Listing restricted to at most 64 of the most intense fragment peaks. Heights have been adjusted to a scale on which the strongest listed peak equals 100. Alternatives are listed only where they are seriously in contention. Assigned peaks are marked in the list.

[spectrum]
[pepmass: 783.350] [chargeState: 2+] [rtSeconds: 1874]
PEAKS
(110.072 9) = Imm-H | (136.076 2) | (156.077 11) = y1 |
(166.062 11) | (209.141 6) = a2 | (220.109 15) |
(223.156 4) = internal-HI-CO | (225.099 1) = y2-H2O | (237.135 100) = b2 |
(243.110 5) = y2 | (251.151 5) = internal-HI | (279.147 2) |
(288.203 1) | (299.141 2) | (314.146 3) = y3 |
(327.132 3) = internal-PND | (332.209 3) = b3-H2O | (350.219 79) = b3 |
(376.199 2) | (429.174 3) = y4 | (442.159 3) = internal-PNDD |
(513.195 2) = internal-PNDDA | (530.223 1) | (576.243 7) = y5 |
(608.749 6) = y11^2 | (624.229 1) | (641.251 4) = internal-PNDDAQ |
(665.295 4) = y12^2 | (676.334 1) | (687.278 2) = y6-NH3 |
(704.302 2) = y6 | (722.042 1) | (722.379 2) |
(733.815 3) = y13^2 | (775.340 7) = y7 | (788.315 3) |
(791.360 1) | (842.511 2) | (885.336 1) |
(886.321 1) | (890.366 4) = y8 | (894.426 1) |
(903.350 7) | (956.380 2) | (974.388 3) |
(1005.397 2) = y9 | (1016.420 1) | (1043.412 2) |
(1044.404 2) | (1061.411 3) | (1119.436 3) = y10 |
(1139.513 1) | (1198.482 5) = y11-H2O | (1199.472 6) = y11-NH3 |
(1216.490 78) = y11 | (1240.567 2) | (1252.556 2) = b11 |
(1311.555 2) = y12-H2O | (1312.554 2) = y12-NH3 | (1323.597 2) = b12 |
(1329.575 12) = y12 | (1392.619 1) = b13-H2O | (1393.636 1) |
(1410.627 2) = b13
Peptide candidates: {"VHIPNDDAQFDASH": 0.90}
Modified residues: none; Chemical formula: C67H96N20O24; Matched intensity: 84%; Species: Homo sapiens; Observed mass: 1564.685 Da

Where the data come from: This one is from Homo sapiens. Fragmented using HCD.